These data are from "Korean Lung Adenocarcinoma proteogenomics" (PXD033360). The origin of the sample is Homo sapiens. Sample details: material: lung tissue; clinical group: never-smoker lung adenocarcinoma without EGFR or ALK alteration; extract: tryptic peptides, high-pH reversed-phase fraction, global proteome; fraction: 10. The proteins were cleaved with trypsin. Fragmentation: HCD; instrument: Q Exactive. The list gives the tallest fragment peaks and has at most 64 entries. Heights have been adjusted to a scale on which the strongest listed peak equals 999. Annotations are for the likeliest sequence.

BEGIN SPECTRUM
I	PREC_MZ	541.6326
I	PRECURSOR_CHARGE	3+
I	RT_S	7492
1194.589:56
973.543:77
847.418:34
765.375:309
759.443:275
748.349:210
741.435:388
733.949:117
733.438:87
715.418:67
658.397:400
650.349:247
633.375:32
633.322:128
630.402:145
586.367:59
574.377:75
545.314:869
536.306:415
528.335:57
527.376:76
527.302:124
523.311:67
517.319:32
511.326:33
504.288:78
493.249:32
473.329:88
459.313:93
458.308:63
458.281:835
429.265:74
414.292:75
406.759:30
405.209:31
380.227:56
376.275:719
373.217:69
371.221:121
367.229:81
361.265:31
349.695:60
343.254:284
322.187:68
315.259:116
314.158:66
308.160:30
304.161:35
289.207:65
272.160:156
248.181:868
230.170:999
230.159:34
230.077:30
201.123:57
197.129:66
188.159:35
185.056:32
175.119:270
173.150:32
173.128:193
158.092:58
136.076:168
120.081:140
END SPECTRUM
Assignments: 173.128 -> internal SI-CO | 201.123 -> internal SI | 230.077 -> internal DN | 230.170 -> intact tag | 315.259 -> a1 | 343.254 -> b1 | 376.275 -> y1 | 458.281 -> b2 | 517.319 -> a3 | 527.302 -> b3-H2O | 536.306 -> y2 | 545.314 -> b3 | 630.402 -> a4 | 633.322 -> y3-NH3 | 650.349 -> y3 | 658.397 -> b4 | 741.435 -> b5-H2O | 748.349 -> y4-NH3 | 759.443 -> b5 | 765.375 -> y4 | 847.418 -> y5-NH3 | 973.543 -> b7
Best candidate: [TMT6plex]-IN[Deamidated]SITVDNC[Carbamidomethyl]K[TMT6plex] 99%
PTMs: a TMT 6/10/11-plex tag on the N-terminus, deamidation on N2, carbamidomethylation on C9 and a TMT 6/10/11-plex tag on K10; Calculated mass: 1621.8751 Da; Bonds covered: 9 of 9; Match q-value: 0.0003; Observed mass: 1621.876 Da